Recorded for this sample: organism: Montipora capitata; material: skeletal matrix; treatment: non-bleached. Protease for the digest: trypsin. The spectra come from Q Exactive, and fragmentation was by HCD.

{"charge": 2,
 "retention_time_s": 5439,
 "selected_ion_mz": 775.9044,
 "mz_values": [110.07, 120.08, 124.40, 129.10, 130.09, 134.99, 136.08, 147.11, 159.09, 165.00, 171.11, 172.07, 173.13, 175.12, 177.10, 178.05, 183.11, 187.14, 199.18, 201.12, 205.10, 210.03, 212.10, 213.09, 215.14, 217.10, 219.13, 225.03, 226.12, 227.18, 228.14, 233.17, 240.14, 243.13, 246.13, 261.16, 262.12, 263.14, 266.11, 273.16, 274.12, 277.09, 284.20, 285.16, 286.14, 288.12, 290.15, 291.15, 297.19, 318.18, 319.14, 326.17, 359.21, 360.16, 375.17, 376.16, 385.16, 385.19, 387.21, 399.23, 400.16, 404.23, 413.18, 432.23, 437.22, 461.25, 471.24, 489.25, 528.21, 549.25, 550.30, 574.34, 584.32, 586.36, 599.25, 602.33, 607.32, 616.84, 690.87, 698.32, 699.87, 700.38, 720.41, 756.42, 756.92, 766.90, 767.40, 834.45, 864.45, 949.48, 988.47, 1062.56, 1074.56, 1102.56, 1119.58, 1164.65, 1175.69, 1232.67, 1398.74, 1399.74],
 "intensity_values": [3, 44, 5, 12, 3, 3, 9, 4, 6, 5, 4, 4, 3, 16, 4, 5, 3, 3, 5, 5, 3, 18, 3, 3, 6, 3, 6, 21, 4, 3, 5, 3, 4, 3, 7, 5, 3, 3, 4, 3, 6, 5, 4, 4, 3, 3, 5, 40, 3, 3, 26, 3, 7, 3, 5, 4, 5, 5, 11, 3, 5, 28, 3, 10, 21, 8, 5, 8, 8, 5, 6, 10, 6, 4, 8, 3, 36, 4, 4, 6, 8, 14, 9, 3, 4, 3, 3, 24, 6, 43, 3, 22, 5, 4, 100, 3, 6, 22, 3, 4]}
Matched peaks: y1 +R (175.12) | y2 +D (290.15) | y3 +F (437.22) | y4 +I (550.30) | y5 +G (607.32) | y6 +I (720.41) | y7 +N (834.45) | y8 +D (949.48) | y9 +L (1062.56) | y10 +G (1119.58) | y11 +L (1232.67) | y11++ (616.84) | b3 +GGG (172.07) | b4 +F (319.14) | b5 +L (432.23) | b6 +G (489.25) | b7 +L (602.33) | y10-NH3 (1102.56) | b6-H2O (471.24) | b7-H2O (584.32) | a4 (291.15) | a5 (404.23) | a6 (461.25) | a7 (574.34) | p-H2O++ (766.90) | int. LG (171.11) | int. GF-CO (177.10) | int. GF (205.10) | int. NI (228.14) | int. FL-CO (233.17) | int. FL (261.16) | int. GGF (262.12) | int. LGL (284.20) | int. NIG (285.16) | int. GLD (286.14) | int. GFL (318.18) | int. LGLD (399.23) | imm(F) (120.08) | p-H2O++ 13C (767.40)
Peptide call: GGGFLGLDNIGIFDR [50%] or GGGFLGLDNIGLFDR [50%]
I/L variants: identical fragment masses.
Measured neutral mass: 1549.794 Da